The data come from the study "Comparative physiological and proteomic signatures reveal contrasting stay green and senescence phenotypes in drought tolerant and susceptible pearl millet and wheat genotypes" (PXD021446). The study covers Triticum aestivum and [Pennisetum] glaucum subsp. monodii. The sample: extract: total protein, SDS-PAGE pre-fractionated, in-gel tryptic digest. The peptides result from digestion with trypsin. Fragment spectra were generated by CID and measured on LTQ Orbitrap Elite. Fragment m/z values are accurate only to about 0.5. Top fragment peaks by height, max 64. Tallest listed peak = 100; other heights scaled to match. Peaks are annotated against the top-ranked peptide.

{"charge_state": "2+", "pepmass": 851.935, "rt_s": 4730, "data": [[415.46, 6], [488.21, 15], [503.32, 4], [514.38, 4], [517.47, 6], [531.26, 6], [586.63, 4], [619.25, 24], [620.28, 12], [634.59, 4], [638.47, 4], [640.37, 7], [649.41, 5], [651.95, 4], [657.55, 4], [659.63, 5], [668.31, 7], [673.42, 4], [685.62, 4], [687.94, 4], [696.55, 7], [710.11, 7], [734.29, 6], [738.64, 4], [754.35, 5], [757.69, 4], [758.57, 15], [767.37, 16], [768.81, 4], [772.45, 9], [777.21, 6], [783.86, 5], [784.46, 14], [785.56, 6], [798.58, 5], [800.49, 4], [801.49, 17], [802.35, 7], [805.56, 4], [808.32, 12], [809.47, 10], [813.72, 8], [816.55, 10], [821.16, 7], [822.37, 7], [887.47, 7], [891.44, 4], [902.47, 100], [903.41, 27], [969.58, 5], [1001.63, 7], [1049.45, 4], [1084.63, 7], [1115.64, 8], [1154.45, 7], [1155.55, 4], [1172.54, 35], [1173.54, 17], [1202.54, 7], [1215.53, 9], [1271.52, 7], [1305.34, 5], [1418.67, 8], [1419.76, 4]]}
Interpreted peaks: 488.21 y4; 503.32 a4; 514.38 b4-NH3; 531.26 b4; 619.25 y5; 620.28 y5 iso1; 734.29 y6; 784.46 b7-NH3; 785.56 b7-NH3 iso1; 801.49 b7; 802.35 b7 iso1; 902.47 y8; 903.41 y8 iso1; 969.58 b9; 1001.63 y9; 1084.63 b10; 1115.64 y10; 1154.45 y11-H2O; 1172.54 y11; 1173.54 y11 iso1; 1215.53 b11; 1271.52 y12; 1418.67 y13; 1419.76 y13 iso1
Top candidate: K[Carbamyl]IFVGNVPADMPSER 0.65; else [Carbamyl]-KIFVGNVPADMPSER 0.20
Same sequence; the site is what is uncertain.
Neutral mass: 1701.855 Da